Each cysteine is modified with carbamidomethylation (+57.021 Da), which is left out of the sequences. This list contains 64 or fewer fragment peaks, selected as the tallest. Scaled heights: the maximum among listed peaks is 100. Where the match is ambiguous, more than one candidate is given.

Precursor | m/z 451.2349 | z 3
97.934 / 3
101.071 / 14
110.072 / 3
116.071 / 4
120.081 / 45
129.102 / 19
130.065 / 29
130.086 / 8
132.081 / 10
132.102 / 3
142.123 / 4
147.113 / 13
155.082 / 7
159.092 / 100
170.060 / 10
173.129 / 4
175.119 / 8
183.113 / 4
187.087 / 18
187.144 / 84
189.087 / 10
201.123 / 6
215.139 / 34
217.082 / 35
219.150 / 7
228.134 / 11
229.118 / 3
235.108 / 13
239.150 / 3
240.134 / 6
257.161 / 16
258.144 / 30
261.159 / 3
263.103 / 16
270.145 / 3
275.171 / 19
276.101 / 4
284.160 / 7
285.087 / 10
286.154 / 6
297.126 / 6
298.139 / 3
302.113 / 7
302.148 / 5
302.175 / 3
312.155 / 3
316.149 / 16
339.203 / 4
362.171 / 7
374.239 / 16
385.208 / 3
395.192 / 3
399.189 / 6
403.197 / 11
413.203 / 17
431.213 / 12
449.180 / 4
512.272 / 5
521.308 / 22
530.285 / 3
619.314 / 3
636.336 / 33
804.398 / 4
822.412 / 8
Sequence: TISEVWDFVQK (confidence 0.99)
PTMs: none; Precursor mass error: +0.7 ppm; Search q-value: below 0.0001; Organism: Nematostella vectensis; Measured neutral mass: 1350.683 Da; Order not shown by the fragments: T1-I2
Explained peaks:
159.09: imm. W
187.14: a2
120.08: imm. F
217.08: internal SE
215.14: b2
636.34: y5
258.14: y2-NH3
521.31: y4
275.17: y2
129.10: y1-H2O
413.20: b4-H2O
257.16: y2-H2O
316.15: internal SEV
263.10: internal DF
374.24: y3
101.07: imm. Q
147.11: y1
235.11: internal DF-CO
431.21: b4
403.20: y6-NH3++
228.13: internal VQ
189.09: internal SE-CO
822.41: y6
130.09: y1-NH3
362.17: internal DFV
284.16: b3-H2O
302.11: internal WD
201.12: internal IS
286.15: internal VW
512.27: b5-H2O
804.40: y6-H2O
183.11: internal IS-H2O
449.18: internal WDF
173.13: internal IS-CO
298.14: internal SEV-H2O
530.29: b5
302.18: b3
261.16: y4++
619.31: y5-NH3
229.12: internal EV

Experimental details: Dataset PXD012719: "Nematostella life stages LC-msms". The sample was sourced from Nematostella vectensis. The proteins had been digested by trypsin. The instrument in this experiment was Q Exactive; ions were fragmented by HCD.